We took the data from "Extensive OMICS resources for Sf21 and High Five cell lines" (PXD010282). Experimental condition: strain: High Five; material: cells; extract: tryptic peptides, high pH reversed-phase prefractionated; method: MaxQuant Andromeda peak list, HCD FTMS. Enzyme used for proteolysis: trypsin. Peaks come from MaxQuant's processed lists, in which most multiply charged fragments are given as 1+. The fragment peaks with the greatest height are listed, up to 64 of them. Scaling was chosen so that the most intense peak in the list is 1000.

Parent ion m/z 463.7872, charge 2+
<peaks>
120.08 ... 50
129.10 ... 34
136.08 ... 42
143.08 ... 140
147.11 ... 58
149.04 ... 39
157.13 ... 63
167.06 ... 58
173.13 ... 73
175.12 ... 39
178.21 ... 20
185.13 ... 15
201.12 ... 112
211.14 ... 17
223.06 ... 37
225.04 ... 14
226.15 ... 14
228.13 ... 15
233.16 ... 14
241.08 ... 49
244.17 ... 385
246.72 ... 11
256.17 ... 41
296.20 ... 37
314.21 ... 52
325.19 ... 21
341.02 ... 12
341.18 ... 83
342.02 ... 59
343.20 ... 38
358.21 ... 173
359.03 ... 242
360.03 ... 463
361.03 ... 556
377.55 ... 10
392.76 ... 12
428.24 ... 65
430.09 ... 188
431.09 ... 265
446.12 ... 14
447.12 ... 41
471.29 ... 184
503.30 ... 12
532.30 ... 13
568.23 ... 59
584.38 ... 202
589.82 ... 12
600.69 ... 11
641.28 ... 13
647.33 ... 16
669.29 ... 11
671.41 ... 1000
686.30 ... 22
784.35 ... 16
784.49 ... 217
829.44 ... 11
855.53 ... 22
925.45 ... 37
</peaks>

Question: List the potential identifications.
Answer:
#1 AAISLLNPK 99%

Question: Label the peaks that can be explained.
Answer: 147.11: y1, 244.17: y2, 358.21: y3, 471.29: y4, 584.38: y5, 671.41: y6, 784.49: y7, 855.53: y8, 143.08: b2, 256.17: b3, 343.20: b4, 129.10: y1-H2O, 226.15: y2-H2O, 341.18: y3-NH3, 325.19: b4-H2O, 157.13: AI-CO internal, 173.13: IS-CO internal, 185.13: AI internal, 201.12: IS internal, 228.13: LN internal, 296.20: ISL-H2O internal, 314.21: ISL internal

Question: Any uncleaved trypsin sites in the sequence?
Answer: No site was missed.

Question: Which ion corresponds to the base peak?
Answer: What appears at m/z 671.41 is y6, namely the last 6 residues (SLLNPK), charge 1+.